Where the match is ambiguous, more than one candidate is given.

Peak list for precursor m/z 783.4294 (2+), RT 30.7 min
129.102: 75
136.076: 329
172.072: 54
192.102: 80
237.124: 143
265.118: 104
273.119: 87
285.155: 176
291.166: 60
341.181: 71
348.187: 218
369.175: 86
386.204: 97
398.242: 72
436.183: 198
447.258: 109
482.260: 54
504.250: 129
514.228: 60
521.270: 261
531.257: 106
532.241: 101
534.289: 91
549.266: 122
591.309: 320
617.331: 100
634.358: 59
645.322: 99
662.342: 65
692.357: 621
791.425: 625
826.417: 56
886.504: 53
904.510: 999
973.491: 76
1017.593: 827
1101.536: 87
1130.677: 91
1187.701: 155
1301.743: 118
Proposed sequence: YTNGLILVTGSVGSGK, probability 0.99
Error: -1.2 ppm
Share of listed intensity explained: 87%
Backbone bonds with an ion: 12 of 15
Protein's organism: Akkermansia muciniphila
Measured neutral mass: 1564.844 Da
Order not fixed by the main ion series: Y1-T2, S14-K16
Peak labels:
129.102: 75 y1-H2O
136.076: 329 immonium Y
172.072: 54 int NG
192.102: 80 ?
237.124: 143 a2
265.118: 104 b2
273.119: 87 int TNG
285.155: 176 int NGL
291.166: 60 y3
341.181: 71 ?
348.187: 218 y4
369.175: 86 ?
386.204: 97 int TNGL
398.242: 72 int NGLI
436.183: 198 b4
447.258: 109 y5
482.260: 54 ?
504.250: 129 ?
514.228: 60 ?
521.270: 261 a5
531.257: 106 b5-H2O
532.241: 101 b5-NH3
534.289: 91 y6
549.266: 122 b5
591.309: 320 y7
617.331: 100 ?
634.358: 59 ?
645.322: 99 b6-NH3
662.342: 65 ?
692.357: 621 y8
791.425: 625 y9
826.417: 56 ?
886.504: 53 y10-H2O
904.510: 999 y10
973.491: 76 ?
1017.593: 827 y11
1101.536: 87 ?
1130.677: 91 y12
1187.701: 155 y13
1301.743: 118 y14

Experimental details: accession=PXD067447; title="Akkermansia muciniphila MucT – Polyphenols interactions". The sample under study is from Akkermansia muciniphila ATCC BAA-835. Recorded for this sample: strain: MucT (ATCC BAA-835); material: cells; medium: basal medium; treatment: vehicle control; time: 21 h. Enzymatic digestion was performed using trypsin. Spectra were recorded on Orbitrap Exploris 480 using HCD fragmentation.